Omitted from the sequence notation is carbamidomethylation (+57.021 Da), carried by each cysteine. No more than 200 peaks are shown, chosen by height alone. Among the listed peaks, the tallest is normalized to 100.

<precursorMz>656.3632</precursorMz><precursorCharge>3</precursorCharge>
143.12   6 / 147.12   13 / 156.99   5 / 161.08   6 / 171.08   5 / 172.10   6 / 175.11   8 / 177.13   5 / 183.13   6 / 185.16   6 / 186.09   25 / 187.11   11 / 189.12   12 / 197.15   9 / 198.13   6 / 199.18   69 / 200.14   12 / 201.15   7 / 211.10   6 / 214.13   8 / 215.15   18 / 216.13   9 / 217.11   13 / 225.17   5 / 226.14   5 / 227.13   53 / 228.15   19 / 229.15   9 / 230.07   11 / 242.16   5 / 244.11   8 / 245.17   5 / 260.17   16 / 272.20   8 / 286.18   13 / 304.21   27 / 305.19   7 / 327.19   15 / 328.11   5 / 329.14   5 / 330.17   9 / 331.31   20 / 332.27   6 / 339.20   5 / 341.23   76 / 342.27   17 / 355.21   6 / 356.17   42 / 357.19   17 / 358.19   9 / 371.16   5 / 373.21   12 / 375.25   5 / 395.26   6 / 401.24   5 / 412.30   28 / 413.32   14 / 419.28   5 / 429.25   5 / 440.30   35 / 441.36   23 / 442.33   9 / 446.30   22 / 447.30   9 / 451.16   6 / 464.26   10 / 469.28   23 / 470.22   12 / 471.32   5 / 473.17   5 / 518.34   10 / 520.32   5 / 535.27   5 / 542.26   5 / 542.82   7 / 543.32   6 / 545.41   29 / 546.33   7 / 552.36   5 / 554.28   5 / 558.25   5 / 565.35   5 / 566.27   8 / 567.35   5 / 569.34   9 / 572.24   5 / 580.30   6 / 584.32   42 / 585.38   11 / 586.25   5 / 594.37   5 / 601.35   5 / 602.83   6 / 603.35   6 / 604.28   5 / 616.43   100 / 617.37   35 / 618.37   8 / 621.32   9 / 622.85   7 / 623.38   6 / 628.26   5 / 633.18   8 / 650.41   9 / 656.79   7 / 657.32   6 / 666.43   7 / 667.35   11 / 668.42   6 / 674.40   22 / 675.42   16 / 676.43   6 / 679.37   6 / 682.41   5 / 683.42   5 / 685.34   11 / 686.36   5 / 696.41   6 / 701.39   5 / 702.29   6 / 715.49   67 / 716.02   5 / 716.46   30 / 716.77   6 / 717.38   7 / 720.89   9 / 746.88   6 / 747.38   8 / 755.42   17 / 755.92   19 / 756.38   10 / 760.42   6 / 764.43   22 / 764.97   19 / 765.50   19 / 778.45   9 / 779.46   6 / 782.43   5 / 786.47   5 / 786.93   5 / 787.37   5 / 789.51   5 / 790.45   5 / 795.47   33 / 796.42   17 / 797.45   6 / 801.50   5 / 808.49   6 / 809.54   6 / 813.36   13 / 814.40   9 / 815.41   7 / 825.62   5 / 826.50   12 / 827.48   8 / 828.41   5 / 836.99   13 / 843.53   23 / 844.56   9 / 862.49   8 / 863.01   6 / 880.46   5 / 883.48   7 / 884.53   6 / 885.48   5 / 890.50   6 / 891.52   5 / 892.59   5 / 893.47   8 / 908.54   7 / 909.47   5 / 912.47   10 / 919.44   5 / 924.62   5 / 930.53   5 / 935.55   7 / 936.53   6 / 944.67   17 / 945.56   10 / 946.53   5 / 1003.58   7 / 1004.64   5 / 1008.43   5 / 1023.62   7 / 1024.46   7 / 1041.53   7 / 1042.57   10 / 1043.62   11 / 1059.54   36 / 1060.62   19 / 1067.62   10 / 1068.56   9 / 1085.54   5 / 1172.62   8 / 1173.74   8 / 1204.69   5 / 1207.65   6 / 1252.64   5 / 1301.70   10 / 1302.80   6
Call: IINVPEEIDTQVAVDALK [0.99]
Elemental formula: C87H147N21O30
Monoisotopic mass: 1966.0623 Da
Mass error: +2.8 ppm
Explained intensity: 39%
Bonds covered: 15 of 17
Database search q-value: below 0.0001
Observed mass: 1966.068 Da
Ion assignments: 616.43 is y6, 341.23 is b3, 199.18 is a2, 715.49 is y7, 227.13 is b2, 1059.54 is y10, 617.37 is y6 isotope, 440.30 is b4, 795.47 is b7, 545.41 is y5, 412.30 is a4, 843.53 is y8, 764.43 is y14 2+, 446.30 is y4, 331.31 is y3, 1060.62 is y10 isotope, 944.67 is y9, 796.42 is b7 isotope, 260.17 is y2, 147.12 is y1, 826.50 is y8-NH3, 1042.57 is y10-NH3, 945.56 is y9 isotope, 1301.70 is y12, 778.45 is b7-NH3, 844.56 is y8 isotope, 650.41 is p-H2O 3+, 1172.62 is y11, 827.48 is y8-NH3 isotope, 1173.74 is y11 isotope, 546.33 is y5 isotope, 1023.62 is b9, 908.54 is b8, 666.43 is b6, 779.46 is b7-NH3 isotope, 1302.80 is y12 isotope, 890.50 is b8-H2O, 1252.64 is b11, 909.47 is b8 isotope

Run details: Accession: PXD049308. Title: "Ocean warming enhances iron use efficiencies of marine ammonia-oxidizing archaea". Species: Nitrosopumilus maritimus SCM1. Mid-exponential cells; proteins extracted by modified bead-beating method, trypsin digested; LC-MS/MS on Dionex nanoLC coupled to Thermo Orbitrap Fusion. Conditions of this sample: strain: SCM1; material: whole cells; medium: trace metal clean medium with 1 mM ammonia. Proteolytic enzyme: trypsin. Run on Orbitrap Fusion. Fragments were measured at unit resolution, so match them within 0.5 m/z.